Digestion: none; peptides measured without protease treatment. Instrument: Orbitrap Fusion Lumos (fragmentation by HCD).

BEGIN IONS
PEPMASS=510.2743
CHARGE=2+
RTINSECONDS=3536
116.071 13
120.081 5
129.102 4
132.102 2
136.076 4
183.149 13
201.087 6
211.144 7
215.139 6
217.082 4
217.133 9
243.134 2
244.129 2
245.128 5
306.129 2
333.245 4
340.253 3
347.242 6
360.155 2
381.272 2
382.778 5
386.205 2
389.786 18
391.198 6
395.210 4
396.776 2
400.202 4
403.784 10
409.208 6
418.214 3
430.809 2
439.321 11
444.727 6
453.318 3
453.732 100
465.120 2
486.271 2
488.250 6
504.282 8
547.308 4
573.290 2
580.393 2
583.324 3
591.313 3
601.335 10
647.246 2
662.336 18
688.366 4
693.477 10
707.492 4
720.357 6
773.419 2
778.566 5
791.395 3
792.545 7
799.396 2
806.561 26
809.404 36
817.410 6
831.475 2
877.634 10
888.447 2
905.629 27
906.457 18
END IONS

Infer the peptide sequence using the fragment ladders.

Converting the precursor at m/z 510.2743 (2+) to neutral mass gives 1018.534 Da.

The y series goes from the C-terminus, and its starting value is water plus a proton (19.018):
y? 306.129: +287.111 = a gap consistent with T + W
y? 547.308: +241.179 = a gap consistent with K + L/I
y? 662.336: +115.028 = D
y? 809.404: +147.068 = F
y? 906.457: +97.053 = P
From the last y ion to the whole peptide (MH+): 113.08 = L/I

b fragments, read from the N-terminus, starting with one proton (1.007):
b2 211.144: +210.137 = a gap consistent with L/I + P
b? 601.335: +390.191 = unidentified residues

Between the cleavages of b 601.335 and y 547.308, by the precursor mass: 128.09 = K
Between the cleavages of b 601.335 and y 306.129, by the precursor mass: 113.08 = L/I

Sequence with mass gaps: LPFDKL(287.111 Da). L stands for leucine or isoleucine, which have the same mass.

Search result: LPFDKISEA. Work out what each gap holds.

287.111 Da is SEA, whose residues add up to 287.112.
Its calculated mass is 1018.534 Da, and the precursor gives 1018.534.

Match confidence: 0.99
Assignments: 120.081 is immonium F, 183.149 is a2, 201.087 is y2-H2O, 211.144 is b2, 217.082 is internal SE, 217.133 is internal PF-CO, 244.129 is internal DK, 245.128 is internal PF, 306.129 is y3, 360.155 is internal PFD, 391.198 is internal FDK, 444.727 is y8-H2O++, 453.732 is y8++, 488.250 is internal PFDK, 504.282 is internal FDKI, 547.308 is y5, 583.324 is b5-H2O, 601.335 is b5, 662.336 is y6, 688.366 is internal PFDKIS, 791.395 is y7-H2O, 809.404 is y7, 888.447 is y8-H2O, 906.457 is y8